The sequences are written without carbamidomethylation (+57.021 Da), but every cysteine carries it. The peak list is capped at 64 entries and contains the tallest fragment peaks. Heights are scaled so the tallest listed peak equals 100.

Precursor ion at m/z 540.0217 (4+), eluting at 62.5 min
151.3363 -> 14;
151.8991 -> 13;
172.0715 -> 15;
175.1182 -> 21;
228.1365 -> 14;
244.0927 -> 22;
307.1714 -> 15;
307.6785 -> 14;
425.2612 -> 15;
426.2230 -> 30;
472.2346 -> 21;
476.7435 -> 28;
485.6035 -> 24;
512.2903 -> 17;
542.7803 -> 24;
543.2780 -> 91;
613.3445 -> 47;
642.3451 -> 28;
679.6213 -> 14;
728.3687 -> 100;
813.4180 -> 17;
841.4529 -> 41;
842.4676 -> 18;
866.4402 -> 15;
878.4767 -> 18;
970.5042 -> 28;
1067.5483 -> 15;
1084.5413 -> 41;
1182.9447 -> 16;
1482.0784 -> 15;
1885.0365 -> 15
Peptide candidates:
  KVEDAVNGM(+15.99)LNEIDTSHLR | 99%
Calculated mass: 2156.0532 Da
Matched intensity: 73%
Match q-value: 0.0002
Protein: Protein FAM136A (RvY_09069-1, A0A1D1VAC3)
Protein's organism: Ramazzottius varieornatus
Observed mass: 2156.058 Da
Residues the ladder does not order: K1-D4, N7-G8, M9-L10, H17-L18
Peaks accounted for:
  728.37 y6+
  543.28 b5+
  613.34 y5+
  1084.54 y9+
  841.45 y7+
  476.74 y8-H2O++
  642.35 b6+
  970.50 y8+
  542.78 y9++
  244.09 internal NE
  472.23 b4+
  175.12 y1+
  512.29 y4+
  813.42 b8+
  307.17 y5++
  425.26 y3+
  172.07 internal NG
  228.14 internal LN

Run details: The study covers Ramazzottius varieornatus and Hypsibius exemplaris. Experimental condition: material: storage cells; treatment: starved 48 h. Digestion enzyme: trypsin. Run on Orbitrap Exploris 480, fragmented with HCD.